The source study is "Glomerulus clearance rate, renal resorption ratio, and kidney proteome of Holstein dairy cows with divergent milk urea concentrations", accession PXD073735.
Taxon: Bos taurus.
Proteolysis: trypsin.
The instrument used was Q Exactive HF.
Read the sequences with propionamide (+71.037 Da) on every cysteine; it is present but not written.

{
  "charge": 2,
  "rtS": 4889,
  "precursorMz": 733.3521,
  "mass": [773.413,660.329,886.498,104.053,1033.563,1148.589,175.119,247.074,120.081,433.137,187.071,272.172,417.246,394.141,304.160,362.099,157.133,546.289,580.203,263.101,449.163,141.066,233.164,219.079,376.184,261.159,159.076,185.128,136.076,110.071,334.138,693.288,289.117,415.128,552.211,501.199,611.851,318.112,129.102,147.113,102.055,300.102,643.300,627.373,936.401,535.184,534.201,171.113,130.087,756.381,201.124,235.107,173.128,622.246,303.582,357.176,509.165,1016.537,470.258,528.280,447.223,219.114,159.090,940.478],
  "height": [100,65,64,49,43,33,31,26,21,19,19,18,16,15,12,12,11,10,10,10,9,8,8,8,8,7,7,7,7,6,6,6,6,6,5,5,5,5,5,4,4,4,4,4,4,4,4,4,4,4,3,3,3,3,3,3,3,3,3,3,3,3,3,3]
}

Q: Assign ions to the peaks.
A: 175.119 -> y1 | 304.160 -> y2 | 417.246 -> y3 | 546.289 -> y4 | 660.329 -> y5 | 773.413 -> y6 | 886.498 -> y7 | 1033.563 -> y8 | 1148.589 -> y9 | 187.071 -> b2 | 318.112 -> b3 | 433.137 -> b4 | 580.203 -> b5 | 693.288 -> b6 | 528.280 -> y4-18 | 643.300 -> y5-17 | 756.381 -> y6-17 | 1016.537 -> y8-17 | 300.102 -> b3-18 | 415.128 -> b4-18 | 159.076 -> a2 | 552.211 -> a5 | 219.079 -> int. DM-28 | 233.164 -> int. FL-28 | 235.107 -> int. DF-28 | 247.074 -> int. DM | 261.159 -> int. FL | 263.101 -> int. DF | 357.176 -> int. LNE | 362.099 -> int. DMD | 376.184 -> int. DFL | 394.141 -> int. MDF | 470.258 -> int. LLNE | 509.165 -> int. DMDF | 102.055 -> imm E | 104.053 -> imm M | 120.081 -> imm F

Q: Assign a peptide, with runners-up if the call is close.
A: {"ADMDFLLNELER": "99%"}